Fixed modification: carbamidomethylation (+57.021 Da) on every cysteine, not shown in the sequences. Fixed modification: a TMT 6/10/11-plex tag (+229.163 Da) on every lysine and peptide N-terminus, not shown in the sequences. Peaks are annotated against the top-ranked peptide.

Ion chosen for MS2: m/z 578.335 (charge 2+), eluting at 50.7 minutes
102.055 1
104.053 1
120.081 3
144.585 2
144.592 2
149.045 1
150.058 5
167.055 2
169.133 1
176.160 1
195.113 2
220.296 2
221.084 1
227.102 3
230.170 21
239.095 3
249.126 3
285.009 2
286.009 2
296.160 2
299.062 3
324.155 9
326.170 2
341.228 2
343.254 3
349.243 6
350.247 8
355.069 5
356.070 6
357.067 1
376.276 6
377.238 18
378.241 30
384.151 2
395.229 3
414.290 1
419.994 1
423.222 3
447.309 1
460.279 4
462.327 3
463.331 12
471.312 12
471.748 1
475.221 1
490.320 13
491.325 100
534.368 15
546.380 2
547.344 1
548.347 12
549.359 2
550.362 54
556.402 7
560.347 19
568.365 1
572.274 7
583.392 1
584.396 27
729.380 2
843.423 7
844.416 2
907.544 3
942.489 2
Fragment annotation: {"150.058": "y_1+", "249.126": "y_2+", "475.221": "y_4+", "572.274": "y_5+", "343.254": "b_1+", "414.290": "b_2+", "471.312": "b_3+", "584.396": "b_4+", "907.544": "b_7+", "556.402": "a_4+", "102.055": "imm. E", "104.053": "imm. M", "230.170": "cleaved tag"}
Call: IAGIPPEVM, 0.90
PTMs: only the fixed ones; Molecular formula: C50[13C]4H91N10[15N]O14S; Explained intensity: 19%; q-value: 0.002; Protein: Polyribonucleotide nucleotidyltransferase (pnp, A0ABX6NLN8); Location: 517-525; Protein's organism: Oceanidesulfovibrio marinus; Measured neutral mass: 1154.655 Da; Residues the ladder does not order: P6-E7

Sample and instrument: The sample under study is from Oceanidesulfovibrio marinus. Sample conditions: run type: fraction series; strain: CS1; material: cells. The sample was digested using trypsin. Note that the data were acquired on Q Exactive Plus with HCD fragmentation.